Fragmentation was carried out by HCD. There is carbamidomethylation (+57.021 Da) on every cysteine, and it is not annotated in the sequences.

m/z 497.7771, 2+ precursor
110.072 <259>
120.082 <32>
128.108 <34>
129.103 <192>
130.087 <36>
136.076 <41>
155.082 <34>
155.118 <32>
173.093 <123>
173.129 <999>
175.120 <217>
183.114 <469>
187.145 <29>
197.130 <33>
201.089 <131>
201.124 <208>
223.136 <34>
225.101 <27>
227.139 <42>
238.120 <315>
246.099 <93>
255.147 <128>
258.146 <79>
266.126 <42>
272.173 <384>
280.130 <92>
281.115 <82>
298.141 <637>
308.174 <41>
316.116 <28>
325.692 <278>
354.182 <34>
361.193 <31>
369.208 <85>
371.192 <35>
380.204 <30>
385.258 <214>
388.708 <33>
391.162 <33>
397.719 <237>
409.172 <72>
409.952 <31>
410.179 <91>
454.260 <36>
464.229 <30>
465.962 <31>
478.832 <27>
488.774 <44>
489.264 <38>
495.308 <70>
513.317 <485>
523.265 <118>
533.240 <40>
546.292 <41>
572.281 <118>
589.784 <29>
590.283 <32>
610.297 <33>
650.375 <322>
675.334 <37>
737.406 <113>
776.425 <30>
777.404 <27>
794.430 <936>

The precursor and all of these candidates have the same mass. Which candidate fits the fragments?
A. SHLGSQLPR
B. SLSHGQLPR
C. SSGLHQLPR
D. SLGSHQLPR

Option: D; peptide: SLGSHQLPR. b and y ions matched: 7 for A, 9 for B, 8 for C and 14 for D.

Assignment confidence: very high
Interpreted peaks: 173.13 a2, 794.43 y7, 513.32 y4, 183.11 b2-H2O, 272.17 y2, 650.38 y5, 325.69 y5++, 110.07 imm. H, 397.72 y7++, 175.12 y1, 385.26 y3, 201.12 b2, 255.15 y2-NH3, 737.41 y6, 410.18 int(GSHQ), 369.21 y6++, 258.15 b3, 495.31 y4-H2O, 488.77 prec-H2O++, 266.13 int(HQ), 489.26 prec-NH3++, 454.26 y8++, 610.30 b6, 464.23 b5-H2O, 776.43 y7-H2O, 225.10 int(SH), 777.40 y7-NH3